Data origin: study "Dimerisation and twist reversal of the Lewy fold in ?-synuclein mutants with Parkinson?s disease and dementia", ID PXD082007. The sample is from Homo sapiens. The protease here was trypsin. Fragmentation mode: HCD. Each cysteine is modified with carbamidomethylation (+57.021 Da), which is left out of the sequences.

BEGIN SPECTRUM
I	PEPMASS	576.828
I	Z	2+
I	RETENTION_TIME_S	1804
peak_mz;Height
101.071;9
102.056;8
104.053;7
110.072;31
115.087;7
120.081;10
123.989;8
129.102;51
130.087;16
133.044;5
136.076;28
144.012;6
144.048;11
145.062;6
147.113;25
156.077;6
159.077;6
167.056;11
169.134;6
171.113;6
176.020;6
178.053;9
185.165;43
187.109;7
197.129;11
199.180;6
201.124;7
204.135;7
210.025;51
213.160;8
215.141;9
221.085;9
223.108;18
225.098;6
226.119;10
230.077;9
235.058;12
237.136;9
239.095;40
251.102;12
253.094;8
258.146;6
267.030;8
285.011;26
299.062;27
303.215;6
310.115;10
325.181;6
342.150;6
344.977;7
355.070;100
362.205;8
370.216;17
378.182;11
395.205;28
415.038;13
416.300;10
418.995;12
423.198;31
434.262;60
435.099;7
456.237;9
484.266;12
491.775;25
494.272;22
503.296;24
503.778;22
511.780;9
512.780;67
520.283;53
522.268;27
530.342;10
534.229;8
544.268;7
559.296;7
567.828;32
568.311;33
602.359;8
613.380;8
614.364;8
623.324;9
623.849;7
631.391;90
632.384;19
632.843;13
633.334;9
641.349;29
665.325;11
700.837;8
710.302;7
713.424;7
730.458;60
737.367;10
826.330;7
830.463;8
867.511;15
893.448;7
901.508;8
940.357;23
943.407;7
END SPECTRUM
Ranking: {"LGDHVTNLRK": 0.99}
Monoisotopic mass: 1151.6411 Da
From protein: Ferritin heavy chain (FTH1, P02794)
Protein positions: 149-158
Protein's organism: Homo sapiens
Specificity: one end was not made by the enzyme
Peak assignments: 110.072: imm H, 129.102: y1-H2O, 130.087: y1-NH3, 147.113: y1, 171.113: b2, 258.146: a3, 303.215: y2, 310.115: internal-GDH, 395.205: a4, 416.300: y3, 423.198: b4, 434.262: y7^2+, 491.775: y8^2+, 494.272: a5, 503.778: b9^2+, 511.780: y9-NH3^2+, 520.283: y9^2+, 522.268: b5, 530.342: y4, 567.828: precursor-H2O^2+, 568.311: precursor-NH3^2+, 613.380: y5-H2O, 614.364: y5-NH3, 623.324: b6, 631.391: y5, 713.424: y6-NH3, 730.458: y6, 737.367: b7, 867.511: y7